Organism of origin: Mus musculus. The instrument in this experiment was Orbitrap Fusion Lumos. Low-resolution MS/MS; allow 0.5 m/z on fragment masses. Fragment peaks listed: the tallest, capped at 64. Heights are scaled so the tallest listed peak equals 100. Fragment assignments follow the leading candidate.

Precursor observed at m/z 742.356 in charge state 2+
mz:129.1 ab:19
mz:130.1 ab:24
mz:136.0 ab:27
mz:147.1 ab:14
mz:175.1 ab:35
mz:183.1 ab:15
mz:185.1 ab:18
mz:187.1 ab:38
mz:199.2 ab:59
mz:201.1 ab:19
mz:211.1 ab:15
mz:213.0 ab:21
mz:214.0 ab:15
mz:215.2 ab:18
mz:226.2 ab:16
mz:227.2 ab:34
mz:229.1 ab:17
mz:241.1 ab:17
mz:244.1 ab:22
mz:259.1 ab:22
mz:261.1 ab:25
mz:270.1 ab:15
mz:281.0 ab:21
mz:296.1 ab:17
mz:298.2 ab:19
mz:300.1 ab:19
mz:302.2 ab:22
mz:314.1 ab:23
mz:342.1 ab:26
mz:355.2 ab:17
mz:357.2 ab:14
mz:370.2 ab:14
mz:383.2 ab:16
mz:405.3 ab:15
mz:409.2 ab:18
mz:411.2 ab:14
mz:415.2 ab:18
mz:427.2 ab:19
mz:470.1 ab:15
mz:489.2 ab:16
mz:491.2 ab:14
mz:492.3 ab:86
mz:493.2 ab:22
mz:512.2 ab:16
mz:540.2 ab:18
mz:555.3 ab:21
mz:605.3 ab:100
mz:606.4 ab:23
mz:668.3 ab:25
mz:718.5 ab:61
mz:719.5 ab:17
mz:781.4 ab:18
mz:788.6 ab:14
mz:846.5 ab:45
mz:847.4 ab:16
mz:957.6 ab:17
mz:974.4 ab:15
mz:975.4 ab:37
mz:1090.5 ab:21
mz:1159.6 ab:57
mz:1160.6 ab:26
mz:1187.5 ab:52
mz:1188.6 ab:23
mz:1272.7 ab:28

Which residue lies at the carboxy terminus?
Arginine [R].

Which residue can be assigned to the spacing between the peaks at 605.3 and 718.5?
Taking the difference yields 113.2, in agreement with leucine or isoleucine (L/I), residue mass 113.1.

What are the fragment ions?
175.1 y1 +R, 405.3 y3 +TE, 492.3 y4 +S, 605.3 y5 +L, 718.5 y6 +L, 846.5 y7 +Q, 975.4 y8 +E, 1090.5 y9 +D, 227.2 b2 +IL, 1159.6 y10-H3PO4, 296.1 b3-H3PO4, 411.2 b4-H3PO4, 491.2 b4-H2O, 540.2 b5-H3PO4, 668.3 b6-H3PO4, 781.4 b7-H3PO4, 974.4 b8-H2O, 199.2 a2, 493.2 y4 isotope, 606.4 y5 isotope, 719.5 y6 isotope, 847.4 y7 isotope, 1160.6 y10-H3PO4 isotope

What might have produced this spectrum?
ILS[Phospho]DEQLLSTER [99%]

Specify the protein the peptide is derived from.
Protein shisa-6 (Shisa6, Q3UH99), residues 414 to 425.

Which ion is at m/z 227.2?
The ion b2 gives the peak at m/z 227.2; it corresponds to the first 2 residues (IL), charge 1+.

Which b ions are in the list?
b2.